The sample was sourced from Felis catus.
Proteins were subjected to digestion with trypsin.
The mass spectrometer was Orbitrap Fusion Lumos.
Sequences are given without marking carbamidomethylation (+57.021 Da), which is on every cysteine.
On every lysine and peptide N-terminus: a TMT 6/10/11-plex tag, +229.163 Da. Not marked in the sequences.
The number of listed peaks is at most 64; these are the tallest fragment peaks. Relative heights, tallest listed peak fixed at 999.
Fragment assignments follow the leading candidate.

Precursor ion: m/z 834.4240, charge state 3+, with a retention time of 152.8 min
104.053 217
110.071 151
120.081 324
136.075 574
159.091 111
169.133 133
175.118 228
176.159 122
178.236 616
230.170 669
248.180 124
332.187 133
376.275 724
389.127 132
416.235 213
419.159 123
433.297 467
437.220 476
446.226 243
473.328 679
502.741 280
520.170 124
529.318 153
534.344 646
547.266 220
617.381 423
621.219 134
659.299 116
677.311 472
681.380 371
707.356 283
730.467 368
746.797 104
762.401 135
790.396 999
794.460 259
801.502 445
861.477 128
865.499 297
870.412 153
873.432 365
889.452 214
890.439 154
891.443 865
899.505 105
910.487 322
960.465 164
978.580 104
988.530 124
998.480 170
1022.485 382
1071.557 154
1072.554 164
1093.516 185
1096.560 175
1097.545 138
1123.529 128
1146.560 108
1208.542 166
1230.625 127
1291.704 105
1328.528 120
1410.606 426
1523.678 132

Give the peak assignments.
376.275 = y1 | 433.297 = y2 | 534.344 = y3 | 681.380 = y4 | 794.460 = y5 | 865.499 = y6 | 978.580 = y7 | 416.235 = b2 | 677.311 = b4 | 790.396 = b5 | 891.443 = b6 | 1022.485 = b7 | 1093.516 = b8 | 1208.542 = b9 | 1410.606 = b11 | 1523.678 = b12 | 617.381 = y4-CH4SO | 332.187 = y4-H2O^2+ | 730.467 = y5-CH4SO | 801.502 = y6-CH4SO | 659.299 = b4-H2O | 873.432 = b6-H2O | 762.401 = a5 | 389.127 = int(ADSD) | 419.159 = int(TMAD) | 104.053 = imm M | 230.170 = whole tag

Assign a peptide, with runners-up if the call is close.
ADCTITMADSDLLALM[+15.9949]TGK, 90%

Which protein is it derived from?
Sterol carrier protein 2 (SCP2, A0ABI7ZBT2), residues 508 to 526.